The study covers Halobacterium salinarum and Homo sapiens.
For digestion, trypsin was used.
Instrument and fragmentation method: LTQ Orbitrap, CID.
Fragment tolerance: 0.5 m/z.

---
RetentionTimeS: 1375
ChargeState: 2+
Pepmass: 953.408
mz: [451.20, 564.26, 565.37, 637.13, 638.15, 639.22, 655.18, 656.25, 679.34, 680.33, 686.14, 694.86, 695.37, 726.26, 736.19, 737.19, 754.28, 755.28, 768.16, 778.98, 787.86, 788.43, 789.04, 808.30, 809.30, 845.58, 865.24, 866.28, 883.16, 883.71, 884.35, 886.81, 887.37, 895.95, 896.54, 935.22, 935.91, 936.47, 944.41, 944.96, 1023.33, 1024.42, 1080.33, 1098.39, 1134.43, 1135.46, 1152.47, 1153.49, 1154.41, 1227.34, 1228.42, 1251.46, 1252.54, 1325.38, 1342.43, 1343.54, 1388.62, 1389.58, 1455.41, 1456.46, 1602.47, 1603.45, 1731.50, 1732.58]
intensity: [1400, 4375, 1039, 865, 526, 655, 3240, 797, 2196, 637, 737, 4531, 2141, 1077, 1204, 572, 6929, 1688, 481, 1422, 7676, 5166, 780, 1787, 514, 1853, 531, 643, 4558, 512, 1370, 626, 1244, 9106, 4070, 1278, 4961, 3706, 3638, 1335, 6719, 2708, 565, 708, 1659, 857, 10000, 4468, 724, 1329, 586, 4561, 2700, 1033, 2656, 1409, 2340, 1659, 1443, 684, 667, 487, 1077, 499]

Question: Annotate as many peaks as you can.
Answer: 451.20 is y3 +FER; 564.26 is y4 +L; 679.34 is y5 +D; 808.30 is y6 +E; 936.47 is y7 +Q; 1023.33 is y8 +S; 1152.47 is y9 +E; 1251.46 is y10 +V; 1388.62 is y11 +H; 694.86 is y11(2+); 787.86 is y13(2+) +GE; 845.58 is y14(2+) +D; 895.95 is y15(2+) +T; 655.18 is b6; 754.28 is b7 +V; 883.16 is b8 +E; 1098.39 is b10 +SQ; 1227.34 is b11 +E; 1342.43 is b12 +D; 1455.41 is b13 +L; 1602.47 is b14 +F; 1134.43 is y9-H2O; 778.98 is y13-H2O(2+); 886.81 is y15-H2O(2+); 637.13 is b6-H2O; 736.19 is b7-H2O; 865.24 is b8-H2O; 1080.33 is b10-H2O; 1325.38 is b12-NH3; 726.26 is a7; 944.41 is precursor-H2O(2+); 565.37 is y4 iso1; 656.25 is b6 iso1; 680.33 is y5 iso1; 755.28 is b7 iso1; 809.30 is y6 iso1; 1024.42 is y8 iso1; 1153.49 is y9 iso1; 1228.42 is b11 iso1; 1252.54 is y10 iso1; 1343.54 is b12 iso1; 1389.58 is y11 iso1; 1456.46 is b13 iso1; 1603.45 is b14 iso1

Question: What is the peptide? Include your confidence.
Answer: DTDGEHVESQEDLFER
Confidence in the match: high, 99%
Other contenders: -

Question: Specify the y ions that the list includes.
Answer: y3, y4, y5, y6, y7, y8, y9, y10, y11, y13, y14 and y15.